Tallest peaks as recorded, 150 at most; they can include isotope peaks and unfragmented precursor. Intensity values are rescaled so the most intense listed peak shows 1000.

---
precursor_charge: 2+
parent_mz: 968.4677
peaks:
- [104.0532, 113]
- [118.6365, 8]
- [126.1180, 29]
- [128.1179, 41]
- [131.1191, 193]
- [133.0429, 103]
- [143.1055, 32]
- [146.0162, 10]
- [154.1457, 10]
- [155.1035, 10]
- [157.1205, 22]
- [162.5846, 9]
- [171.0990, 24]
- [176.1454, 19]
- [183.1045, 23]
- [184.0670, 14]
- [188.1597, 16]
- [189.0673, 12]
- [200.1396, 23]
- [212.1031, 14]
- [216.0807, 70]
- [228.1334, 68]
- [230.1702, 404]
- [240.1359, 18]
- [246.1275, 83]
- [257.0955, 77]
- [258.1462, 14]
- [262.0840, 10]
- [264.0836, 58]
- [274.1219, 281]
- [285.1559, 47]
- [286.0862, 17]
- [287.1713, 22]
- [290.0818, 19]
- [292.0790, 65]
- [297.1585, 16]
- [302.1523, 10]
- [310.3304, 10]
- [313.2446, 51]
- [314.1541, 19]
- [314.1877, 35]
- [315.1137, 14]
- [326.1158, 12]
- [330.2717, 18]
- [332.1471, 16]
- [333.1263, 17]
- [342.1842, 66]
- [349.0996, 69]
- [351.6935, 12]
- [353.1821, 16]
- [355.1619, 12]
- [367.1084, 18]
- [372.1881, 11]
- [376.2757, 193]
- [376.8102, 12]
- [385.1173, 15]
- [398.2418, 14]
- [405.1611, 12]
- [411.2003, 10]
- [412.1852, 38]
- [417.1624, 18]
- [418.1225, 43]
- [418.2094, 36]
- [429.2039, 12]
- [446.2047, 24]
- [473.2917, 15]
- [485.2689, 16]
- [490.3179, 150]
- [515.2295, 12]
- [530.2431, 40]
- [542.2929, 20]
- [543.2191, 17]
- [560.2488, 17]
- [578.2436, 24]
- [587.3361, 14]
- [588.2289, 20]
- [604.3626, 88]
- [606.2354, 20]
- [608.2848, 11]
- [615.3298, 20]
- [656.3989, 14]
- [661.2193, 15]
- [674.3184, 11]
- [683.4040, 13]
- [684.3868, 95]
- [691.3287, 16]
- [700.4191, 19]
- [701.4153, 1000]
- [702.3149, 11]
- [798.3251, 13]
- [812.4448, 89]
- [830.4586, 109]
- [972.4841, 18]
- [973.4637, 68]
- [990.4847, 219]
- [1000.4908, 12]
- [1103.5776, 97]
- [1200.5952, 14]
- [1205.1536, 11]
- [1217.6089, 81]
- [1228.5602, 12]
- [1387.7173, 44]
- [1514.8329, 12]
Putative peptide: LC[+57.0215]MGSGLNLC[+57.0215]EPNNK[+229.1629] - 0.99
Modifications: carbamidomethylation on C2, carbamidomethylation on C10 and a TMT 6/10/11-plex tag on K15; Mass error: -0.4 ppm; Protein's organism: Homo sapiens; Measured neutral mass: 1934.921 Da; Residues whose order the peaks leave open: L1-C2, G4-S5
Identified fragments: 104.0532 Imm-M | 126.1180 reporter ion | 133.0429 Imm-C(cam) | 189.0673 MG internal | 200.1396 LN-CO internal | 212.1031 PN internal | 228.1334 LN internal | 230.1702 intact tag | 240.1359 SGL-H2O internal | 246.1275 a(2) | 258.1462 SGL internal | 262.0840 C[+57.0215]E-CO internal | 264.0836 C[+57.0215]M-CO internal | 274.1219 b(2) | 285.1559 GLN internal | 290.0818 C[+57.0215]E internal | 292.0790 C[+57.0215]M internal | 349.0996 C[+57.0215]MG internal | 372.1881 SGLN internal | 376.2757 y(1) | 398.2418 GLNL internal | 405.1611 b(3) | 473.2917 y(2)-NH3 | 490.3179 y(2) | 578.2436 a(6) | 587.3361 y(3)-NH3 | 588.2289 b(6)-H2O | 604.3626 y(3) | 606.2354 b(6) | 683.4040 y(4)-H2O | 684.3868 y(4)-NH3 | 701.4153 y(4) | 812.4448 y(5)-H2O | 830.4586 y(5) | 972.4841 y(6)-H2O | 973.4637 y(6)-NH3 | 990.4847 y(6) | 1103.5776 y(7) | 1200.5952 y(8)-NH3 | 1217.6089 y(8) | 1387.7173 y(10)

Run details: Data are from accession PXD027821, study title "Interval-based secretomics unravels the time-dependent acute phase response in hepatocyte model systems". Material from Homo sapiens was analysed. The enzyme used for digestion was trypsin. The mass spectrometer was Q Exactive.